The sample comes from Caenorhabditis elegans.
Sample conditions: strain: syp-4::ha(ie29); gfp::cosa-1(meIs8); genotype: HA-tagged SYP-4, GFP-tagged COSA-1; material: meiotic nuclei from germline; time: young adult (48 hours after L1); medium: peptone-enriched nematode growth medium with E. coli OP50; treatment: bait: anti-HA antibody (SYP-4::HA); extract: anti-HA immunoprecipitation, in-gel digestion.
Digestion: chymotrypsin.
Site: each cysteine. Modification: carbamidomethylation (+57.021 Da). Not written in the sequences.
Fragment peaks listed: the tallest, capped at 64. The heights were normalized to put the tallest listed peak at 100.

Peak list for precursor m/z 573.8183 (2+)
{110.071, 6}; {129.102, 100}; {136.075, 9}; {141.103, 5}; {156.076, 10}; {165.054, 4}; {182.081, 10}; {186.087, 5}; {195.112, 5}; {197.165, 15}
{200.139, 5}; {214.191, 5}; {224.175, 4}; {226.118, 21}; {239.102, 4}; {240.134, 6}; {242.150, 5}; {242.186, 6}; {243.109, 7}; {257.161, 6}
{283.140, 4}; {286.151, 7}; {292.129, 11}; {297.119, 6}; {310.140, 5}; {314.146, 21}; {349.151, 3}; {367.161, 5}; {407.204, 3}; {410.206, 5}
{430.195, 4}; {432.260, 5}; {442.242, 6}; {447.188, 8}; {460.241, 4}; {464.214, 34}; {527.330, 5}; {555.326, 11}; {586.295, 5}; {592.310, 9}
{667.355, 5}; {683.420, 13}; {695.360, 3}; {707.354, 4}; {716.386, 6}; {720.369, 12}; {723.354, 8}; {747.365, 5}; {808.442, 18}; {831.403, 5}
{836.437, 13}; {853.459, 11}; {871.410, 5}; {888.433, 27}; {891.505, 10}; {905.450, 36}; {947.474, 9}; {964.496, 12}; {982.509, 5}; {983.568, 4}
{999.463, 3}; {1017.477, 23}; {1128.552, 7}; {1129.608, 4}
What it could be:
#1 KIGQGAKPQGY [0.99]
PTMs: none | Formula: C51H83N15O15 | Calculated monoisotopic mass: 1145.6193 Da | Mass error: +2.4 ppm | Bonds covered: 7 of 10 | Protein: G domain-containing protein (C18B2.5, H2KYV3) | Measured neutral mass: 1145.622 Da | Cleavage: one end was not made by the enzyme | Order taken from the database: K1-I2, G3-Q4, G5-A6
Assigned peaks: {"905.450": "y9", "464.214": "y4", "314.146": "int. GQGA", "683.420": "b7", "720.369": "y7", "555.326": "b6", "182.081": "y1", "891.505": "b9-NH3", "592.310": "y5", "136.075": "immonium Y", "447.188": "y4-NH3", "243.109": "int. GQG", "242.186": "b2", "257.161": "int. GAK", "527.330": "a6", "214.191": "a2", "831.403": "y8-NH3", "367.161": "y3", "283.140": "int. PQG", "239.102": "y2", "224.175": "b2-H2O", "349.151": "y3-H2O"}